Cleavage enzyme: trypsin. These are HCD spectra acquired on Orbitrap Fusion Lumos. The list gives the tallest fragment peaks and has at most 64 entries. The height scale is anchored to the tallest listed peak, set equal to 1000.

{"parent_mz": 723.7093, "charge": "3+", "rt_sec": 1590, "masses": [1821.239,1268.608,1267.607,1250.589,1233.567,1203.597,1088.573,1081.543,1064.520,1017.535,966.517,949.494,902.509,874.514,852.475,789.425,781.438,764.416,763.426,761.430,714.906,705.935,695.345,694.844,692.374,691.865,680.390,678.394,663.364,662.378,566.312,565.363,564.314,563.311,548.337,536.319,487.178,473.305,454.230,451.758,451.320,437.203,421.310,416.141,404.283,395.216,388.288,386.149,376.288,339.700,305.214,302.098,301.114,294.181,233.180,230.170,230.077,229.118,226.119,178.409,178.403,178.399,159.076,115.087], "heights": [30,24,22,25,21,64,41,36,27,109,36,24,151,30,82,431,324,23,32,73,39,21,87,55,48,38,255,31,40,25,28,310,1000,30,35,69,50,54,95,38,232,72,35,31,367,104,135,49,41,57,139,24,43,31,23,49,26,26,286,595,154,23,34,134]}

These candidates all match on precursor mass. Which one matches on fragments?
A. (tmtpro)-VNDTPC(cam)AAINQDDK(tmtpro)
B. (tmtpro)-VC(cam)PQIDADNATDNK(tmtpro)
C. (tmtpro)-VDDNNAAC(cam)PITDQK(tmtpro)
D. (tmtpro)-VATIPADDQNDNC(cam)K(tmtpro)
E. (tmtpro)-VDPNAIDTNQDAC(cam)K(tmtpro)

Option B: (tmtpro)-VC(cam)PQIDADNATDNK(tmtpro). Match counts for b and y ions: 2 for A, 15 for B, 2 for C, 2 for D and 2 for E.

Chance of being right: 0.99
Fragment ions:
- internal PQ, 226.12
- internal ID, 229.12
- internal DN, 230.08
- internal ADN, 301.11
- internal DAD, 302.10
- cleaved tag, 305.21
- a1, 376.29
- internal C(cam)PQ, 386.15
- b1, 404.28
- internal DADN, 416.14
- y1, 451.32
- internal PQID, 454.23
- a2, 536.32
- y2-NH3, 548.34
- b2, 564.31
- y2, 565.36
- y3-H2O, 662.38
- y3-NH3, 663.36
- y3, 680.39
- a4, 761.43
- y4-H2O, 763.43
- y4-NH3, 764.42
- y4, 781.44
- b4, 789.43
- y5, 852.48
- a5, 874.51
- b5, 902.51
- y6-NH3, 949.49
- y6, 966.52
- b6, 1017.54
- y7-NH3, 1064.52
- y7, 1081.54
- b7, 1088.57
- b8, 1203.60
- y9-NH3, 1250.59
- y9, 1267.61
- y9 13C, 1268.61